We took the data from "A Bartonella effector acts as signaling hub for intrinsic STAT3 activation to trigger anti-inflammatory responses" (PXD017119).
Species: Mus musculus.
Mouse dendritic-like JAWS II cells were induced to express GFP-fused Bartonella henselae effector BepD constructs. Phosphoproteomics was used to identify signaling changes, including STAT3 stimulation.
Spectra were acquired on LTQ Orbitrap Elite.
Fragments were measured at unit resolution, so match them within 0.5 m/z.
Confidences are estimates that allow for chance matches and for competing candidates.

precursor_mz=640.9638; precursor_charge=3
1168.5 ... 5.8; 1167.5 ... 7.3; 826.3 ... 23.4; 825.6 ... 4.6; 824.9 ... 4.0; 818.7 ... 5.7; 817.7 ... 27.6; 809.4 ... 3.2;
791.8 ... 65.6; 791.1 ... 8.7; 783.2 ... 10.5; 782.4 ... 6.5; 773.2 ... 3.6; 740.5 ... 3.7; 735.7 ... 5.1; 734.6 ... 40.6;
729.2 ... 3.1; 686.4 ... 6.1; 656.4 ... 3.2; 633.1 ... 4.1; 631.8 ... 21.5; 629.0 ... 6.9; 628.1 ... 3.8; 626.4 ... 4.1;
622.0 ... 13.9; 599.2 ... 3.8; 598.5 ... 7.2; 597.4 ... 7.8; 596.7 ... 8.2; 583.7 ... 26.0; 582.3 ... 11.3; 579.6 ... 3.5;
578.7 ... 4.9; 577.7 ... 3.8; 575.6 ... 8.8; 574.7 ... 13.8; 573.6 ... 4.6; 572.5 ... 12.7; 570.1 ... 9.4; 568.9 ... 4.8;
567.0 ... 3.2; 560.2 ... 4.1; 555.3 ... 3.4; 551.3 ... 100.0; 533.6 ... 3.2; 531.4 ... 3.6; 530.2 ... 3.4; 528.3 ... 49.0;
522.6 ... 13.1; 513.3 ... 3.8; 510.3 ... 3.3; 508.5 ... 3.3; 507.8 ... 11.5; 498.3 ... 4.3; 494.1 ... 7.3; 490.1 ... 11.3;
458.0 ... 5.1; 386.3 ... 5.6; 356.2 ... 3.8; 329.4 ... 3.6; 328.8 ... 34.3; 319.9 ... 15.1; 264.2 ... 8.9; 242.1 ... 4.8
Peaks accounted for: {"264.2": "b4++", "319.9": "b5-H2O++", "328.8": "b5++", "510.3": "b4-NH3", "551.3": "y4-H2O or y9++", "656.4": "b5", "791.1": "y12++", "817.7": "b13++", "824.9": "b14-H3PO4++", "1167.5": "y10-H3PO4", "1168.5": "y10-H3PO4 13C"}
Rank 1: ALRWEYGS[Phospho]VLPNS[Phospho]LR
Chance of being right: 90%
Lower-ranked matches: none close
PTMs: phosphorylation on S8 and phosphorylation on S13
Elemental formula: C80H127N23O28P2
Theoretical neutral mass: 1919.8696 Da
Matched intensity: 30%
Cleavages seen: 4 of 14
Protein match: DNA replication complex GINS protein PSF1 (Gins1, Q9CZ15)
Residues: 89-103
Observed mass: 1919.870 Da
Order not shown by the fragments: A1-R3, Y6-S13, L14-R15